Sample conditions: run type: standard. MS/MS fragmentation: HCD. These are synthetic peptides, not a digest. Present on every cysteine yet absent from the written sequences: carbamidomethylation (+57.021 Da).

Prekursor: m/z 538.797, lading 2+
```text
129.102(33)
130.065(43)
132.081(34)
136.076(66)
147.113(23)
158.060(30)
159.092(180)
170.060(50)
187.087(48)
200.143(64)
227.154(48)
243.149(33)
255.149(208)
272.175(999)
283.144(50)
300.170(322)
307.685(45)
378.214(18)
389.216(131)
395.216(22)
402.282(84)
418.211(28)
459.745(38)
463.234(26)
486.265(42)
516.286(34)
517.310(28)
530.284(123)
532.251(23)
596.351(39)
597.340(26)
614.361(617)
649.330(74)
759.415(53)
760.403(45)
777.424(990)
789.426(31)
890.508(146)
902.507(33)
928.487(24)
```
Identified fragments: {"272.18": "a2", "777.42": "y6", "614.36": "y5", "300.17": "b2", "159.09": "imm W", "890.51": "y7", "389.22": "y6²⁺", "530.28": "precursor-NH3²⁺", "402.28": "y3", "136.08": "imm Y", "759.42": "y6-H2O", "307.69": "y5²⁺", "760.40": "y6-NH3", "596.35": "y5-H2O", "129.10": "y1-H2O", "517.31": "y4", "597.34": "y5-NH3", "463.23": "b3", "147.11": "y1", "532.25": "YPDR internal"}
First choice: WIYPDRVK, almost certain
Molecular formula: C52H77N13O12; Calculated mass: 1075.5815 Da; Share of listed intensity explained: 81%; Bond coverage: 6 of 7; Observed mass: 1075.579 Da; Order taken from the database: R6-V7